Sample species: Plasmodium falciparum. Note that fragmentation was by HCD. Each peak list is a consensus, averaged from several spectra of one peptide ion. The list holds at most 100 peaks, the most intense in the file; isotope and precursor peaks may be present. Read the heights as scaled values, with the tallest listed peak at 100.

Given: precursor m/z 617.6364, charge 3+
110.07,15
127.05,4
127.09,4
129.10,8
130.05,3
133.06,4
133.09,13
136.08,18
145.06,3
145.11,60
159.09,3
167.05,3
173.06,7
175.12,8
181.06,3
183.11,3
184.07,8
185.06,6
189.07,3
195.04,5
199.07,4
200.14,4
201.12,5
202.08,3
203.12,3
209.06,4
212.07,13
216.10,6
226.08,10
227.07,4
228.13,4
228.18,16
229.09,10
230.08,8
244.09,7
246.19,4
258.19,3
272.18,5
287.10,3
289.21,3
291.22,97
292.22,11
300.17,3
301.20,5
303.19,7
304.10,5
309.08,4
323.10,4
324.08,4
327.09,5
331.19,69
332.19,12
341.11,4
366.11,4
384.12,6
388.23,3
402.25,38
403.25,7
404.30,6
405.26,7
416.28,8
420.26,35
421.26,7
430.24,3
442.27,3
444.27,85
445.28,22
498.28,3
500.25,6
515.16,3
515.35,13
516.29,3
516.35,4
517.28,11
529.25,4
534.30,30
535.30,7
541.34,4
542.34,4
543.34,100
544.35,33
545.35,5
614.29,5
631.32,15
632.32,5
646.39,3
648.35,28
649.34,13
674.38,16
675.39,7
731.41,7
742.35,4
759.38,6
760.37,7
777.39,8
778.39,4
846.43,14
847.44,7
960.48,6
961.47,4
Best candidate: (+144.10)-WIVMGDNNENNEK(+144.10) (confident, 99%)
PTMs: an iTRAQ 4-plex tag on the N-terminus and an iTRAQ 4-plex tag on K13; Elemental formula: C73[13C]6H123N21[15N]2O26S; Order taken from the database: none
Fragment ions:
- 543.34: b3
- 291.22: y1
- 444.27: b2
- 331.19: b1
- 145.11: whole tag
- 402.25: y2-H2O
- 420.26: y2
- 544.35: b3 13C
- 534.30: y3
- 648.35: y4
- 445.28: b2 13C
- 674.38: b4
- 631.32: y4-NH3
- 846.43: b6
- 649.34: y4 13C
- 515.35: a3
- 332.19: b1 13C
- 292.22: y1 13C
- 517.28: y3-NH3
- 229.09: NN internal
- 226.08: NE-H2O internal
- 230.08: DN internal
- 416.28: a2
- 777.39: y5
- 173.06: GD internal
- 847.44: b6 13C
- 244.09: NE internal
- 535.30: y3 13C
- 760.37: y5-NH3
- 303.19: a1
- 421.26: y2 13C
- 675.39: b4 13C
- 403.25: y2-H2O 13C
- 731.41: b5
- 759.38: y5-H2O
- 216.10: NE-CO internal
- 960.48: b7
- 632.32: y4-NH3 13C
- 304.10: MGD internal
- 545.35: b3 13C2
- 516.35: a3 13C
- 778.39: y5 13C
- 961.47: b7 13C
- 189.07: MG internal
- 287.10: GDN internal
- 646.39: a4
- 202.08: DN-CO internal
- 145.06: GD-CO internal
- 516.29: y3-H2O
- 159.09: immonium W